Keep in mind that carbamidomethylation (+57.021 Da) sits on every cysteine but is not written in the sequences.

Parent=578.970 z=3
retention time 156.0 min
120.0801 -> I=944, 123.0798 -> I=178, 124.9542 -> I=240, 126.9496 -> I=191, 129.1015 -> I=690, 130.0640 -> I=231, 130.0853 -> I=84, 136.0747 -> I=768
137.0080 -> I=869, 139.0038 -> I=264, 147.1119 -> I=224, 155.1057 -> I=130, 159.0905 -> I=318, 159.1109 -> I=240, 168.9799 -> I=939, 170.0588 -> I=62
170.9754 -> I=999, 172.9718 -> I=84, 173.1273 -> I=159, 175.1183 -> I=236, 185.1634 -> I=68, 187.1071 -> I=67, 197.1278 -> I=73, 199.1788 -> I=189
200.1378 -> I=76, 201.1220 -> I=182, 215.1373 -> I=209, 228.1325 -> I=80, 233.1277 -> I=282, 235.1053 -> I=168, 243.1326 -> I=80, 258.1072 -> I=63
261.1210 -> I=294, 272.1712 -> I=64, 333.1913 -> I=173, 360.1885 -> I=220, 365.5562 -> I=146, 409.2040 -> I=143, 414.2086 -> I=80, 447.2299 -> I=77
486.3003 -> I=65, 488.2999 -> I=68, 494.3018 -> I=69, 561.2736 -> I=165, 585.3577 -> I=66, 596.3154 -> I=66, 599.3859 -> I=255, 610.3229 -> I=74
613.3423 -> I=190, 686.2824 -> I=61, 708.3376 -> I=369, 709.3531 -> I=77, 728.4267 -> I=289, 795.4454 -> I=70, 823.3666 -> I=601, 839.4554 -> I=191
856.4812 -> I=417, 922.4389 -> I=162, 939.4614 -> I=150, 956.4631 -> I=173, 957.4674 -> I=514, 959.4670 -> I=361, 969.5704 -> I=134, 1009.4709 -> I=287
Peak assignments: y1 +K 147.1119; y2 +W 333.1913; y3 +N 447.2299; y4 +N 561.2736; y5 +F 708.3376; y6 +D 823.3666; y7 +V 922.4389; y8 +S 1009.4709; b2 +AK 200.1378; b5 +LNW 613.3423; y1-H2O 129.1015; y1-NH3 130.0853; b5-NH3 596.3154; b7-H2O 795.4454; int(LNW) 414.2086; imm F 120.0801; imm W 159.0905
Top candidate: AKLNWLSVDFNNWK 99%
Formula: C82H119N21O21
Explained intensity: 30%
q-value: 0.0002
Neutral mass: 1733.888 Da

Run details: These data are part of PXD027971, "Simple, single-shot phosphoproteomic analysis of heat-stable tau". Species in the dataset: Macaca mulatta and Rattus norvegicus. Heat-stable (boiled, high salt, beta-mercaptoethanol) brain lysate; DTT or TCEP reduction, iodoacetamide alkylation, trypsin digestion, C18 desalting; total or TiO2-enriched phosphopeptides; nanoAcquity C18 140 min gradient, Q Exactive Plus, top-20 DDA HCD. Digestion enzyme: trypsin.